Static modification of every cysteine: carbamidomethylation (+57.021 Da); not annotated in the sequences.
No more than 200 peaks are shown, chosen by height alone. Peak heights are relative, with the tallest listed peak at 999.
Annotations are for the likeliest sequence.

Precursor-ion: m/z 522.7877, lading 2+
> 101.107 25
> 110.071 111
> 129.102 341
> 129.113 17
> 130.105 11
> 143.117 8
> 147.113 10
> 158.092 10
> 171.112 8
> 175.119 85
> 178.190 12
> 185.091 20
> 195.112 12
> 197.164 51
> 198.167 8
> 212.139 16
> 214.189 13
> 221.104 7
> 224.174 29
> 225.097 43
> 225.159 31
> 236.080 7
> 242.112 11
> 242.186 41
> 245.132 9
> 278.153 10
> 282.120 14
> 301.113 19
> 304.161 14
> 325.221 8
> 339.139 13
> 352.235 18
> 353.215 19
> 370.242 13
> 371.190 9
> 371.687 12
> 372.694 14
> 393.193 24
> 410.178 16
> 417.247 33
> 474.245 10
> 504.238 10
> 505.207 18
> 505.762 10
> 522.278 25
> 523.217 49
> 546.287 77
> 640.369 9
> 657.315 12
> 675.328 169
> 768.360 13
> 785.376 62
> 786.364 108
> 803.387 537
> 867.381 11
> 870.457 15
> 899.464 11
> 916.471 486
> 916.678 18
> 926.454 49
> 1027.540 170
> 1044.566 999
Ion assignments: 175.12 y1, 304.16 y2, 417.25 y3, 546.29 y4, 675.33 y5, 803.39 y6, 916.47 y7, 242.19 b2, 370.24 b3, 870.46 b7, 158.09 y1-NH3, 657.32 y5-H2O, 785.38 y6-H2O, 786.36 y6-NH3, 393.19 y6-H2O(2+), 224.17 b2-H2O, 225.16 b2-NH3, 352.24 b3-H2O, 353.22 b3-NH3, 101.11 a1, 214.19 a2, 1044.57 prec, 371.19 int. LQE, 129.11 imm(R)
Hits:
  KLQEELER (0.50)
  KIQEELER (0.50)
Mass alone cannot separate the I and L versions.

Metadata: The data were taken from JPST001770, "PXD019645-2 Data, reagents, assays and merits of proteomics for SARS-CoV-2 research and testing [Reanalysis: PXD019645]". Protease: trypsin. MS used: Orbitrap Fusion Lumos.